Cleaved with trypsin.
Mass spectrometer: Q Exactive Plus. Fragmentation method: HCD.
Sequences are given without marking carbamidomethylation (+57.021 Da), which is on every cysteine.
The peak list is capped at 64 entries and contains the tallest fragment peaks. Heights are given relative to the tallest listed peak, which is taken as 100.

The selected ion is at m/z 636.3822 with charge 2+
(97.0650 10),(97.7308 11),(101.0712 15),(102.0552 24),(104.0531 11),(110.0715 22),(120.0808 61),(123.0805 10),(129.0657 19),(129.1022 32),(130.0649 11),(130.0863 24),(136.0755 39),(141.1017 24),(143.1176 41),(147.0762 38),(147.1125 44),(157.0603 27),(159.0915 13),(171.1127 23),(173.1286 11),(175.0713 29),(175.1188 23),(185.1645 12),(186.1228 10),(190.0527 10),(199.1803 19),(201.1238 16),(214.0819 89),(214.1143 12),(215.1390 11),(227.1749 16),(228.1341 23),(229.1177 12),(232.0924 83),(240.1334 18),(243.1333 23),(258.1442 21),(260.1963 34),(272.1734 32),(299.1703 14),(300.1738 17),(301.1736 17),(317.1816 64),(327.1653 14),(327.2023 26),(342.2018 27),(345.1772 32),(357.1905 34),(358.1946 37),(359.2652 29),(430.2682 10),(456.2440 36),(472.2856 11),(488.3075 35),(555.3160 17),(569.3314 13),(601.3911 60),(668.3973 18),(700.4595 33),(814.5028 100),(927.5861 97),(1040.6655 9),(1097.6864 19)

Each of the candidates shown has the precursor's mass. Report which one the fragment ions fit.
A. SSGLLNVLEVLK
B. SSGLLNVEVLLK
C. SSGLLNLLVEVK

Candidate A.

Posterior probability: 99%
Ion assignments: 814.50 [y_7]; 927.59 [y_8]; 214.08 [b_3-H2O]; 232.09 [b_3]; 317.18 [a_4]; 601.39 [y_5]; 147.11 [y_1]; 143.12 [int(GL-CO)]; 147.08 [a_2]; 456.24 [int(NVLE)]; 488.31 [y_4]; 260.20 [y_2]; 700.46 [y_6]; 129.10 [y_1-H2O]; 345.18 [b_4]; 359.27 [y_3]; 175.07 [b_2]; 342.20 [int(VLE)]; 157.06 [b_2-H2O]; 327.20 [int(LNV)]; 130.09 [y_1-NH3]; 102.06 [E immonium]; 171.11 [int(GL)]; 243.13 [int(LE)]; 228.13 [int(LN)]; 258.14 [int(SGL)]; 199.18 [int(LL-CO)]; 1097.69 [y_10]; 240.13 [int(SGL-H2O)]; 201.12 [int(EV-CO)]; 227.17 [int(LL)]; 327.17 [b_4-H2O]; 229.12 [int(EV)]; 215.14 [int(LE-CO)]; 1040.67 [y_9]